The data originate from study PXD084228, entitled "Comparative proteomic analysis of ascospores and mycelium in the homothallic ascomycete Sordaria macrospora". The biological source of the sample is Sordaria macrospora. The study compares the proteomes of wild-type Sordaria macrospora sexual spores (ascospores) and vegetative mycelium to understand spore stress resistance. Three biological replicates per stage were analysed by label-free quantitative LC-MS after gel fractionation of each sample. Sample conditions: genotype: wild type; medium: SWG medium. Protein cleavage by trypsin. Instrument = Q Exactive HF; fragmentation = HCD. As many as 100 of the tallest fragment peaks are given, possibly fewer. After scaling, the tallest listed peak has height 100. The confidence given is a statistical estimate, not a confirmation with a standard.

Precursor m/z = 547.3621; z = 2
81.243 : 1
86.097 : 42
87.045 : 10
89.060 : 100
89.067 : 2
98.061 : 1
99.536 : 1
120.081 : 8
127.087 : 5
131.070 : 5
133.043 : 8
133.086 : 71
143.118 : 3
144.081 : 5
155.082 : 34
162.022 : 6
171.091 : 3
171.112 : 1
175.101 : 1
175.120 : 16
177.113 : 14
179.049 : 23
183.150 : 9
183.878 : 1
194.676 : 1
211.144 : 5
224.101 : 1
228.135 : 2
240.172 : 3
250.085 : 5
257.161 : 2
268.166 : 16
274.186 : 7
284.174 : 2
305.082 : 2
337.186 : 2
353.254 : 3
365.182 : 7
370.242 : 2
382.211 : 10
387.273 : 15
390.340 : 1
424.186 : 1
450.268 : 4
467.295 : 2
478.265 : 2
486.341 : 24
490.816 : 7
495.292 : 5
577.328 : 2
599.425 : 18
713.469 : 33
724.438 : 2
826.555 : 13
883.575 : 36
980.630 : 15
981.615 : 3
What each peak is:
* 86.097 = imm. L/I
* 127.087 = internal PG-28
* 143.118 = internal GL-28
* 155.082 = internal PG
* 171.112 = internal GL
* 175.120 = y(1)
* 183.150 = a(2)
* 211.144 = b(2)
* 228.135 = internal LN
* 240.172 = a(3)
* 257.161 = y(2)-17
* 268.166 = b(3)
* 274.186 = y(2)
* 370.242 = y(3)-17
* 382.211 = internal PGLN
* 387.273 = y(3)
* 478.265 = b(5)-17
* 486.341 = y(4)
* 490.816 = y(9)^2
* 495.292 = b(5)
* 599.425 = y(5)
* 713.469 = y(6)
* 826.555 = y(7)
* 883.575 = y(8)
* 980.630 = y(9)
Candidates, best first: {"IPGLNLVIVR": 0.99}
PTMs: none | Formula: C51H92N14O12 | Monoisotopic mass: 1092.7019 Da | Mass error: +7.1 ppm | Explained intensity: 52% | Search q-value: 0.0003 | Organism: Sordaria macrospora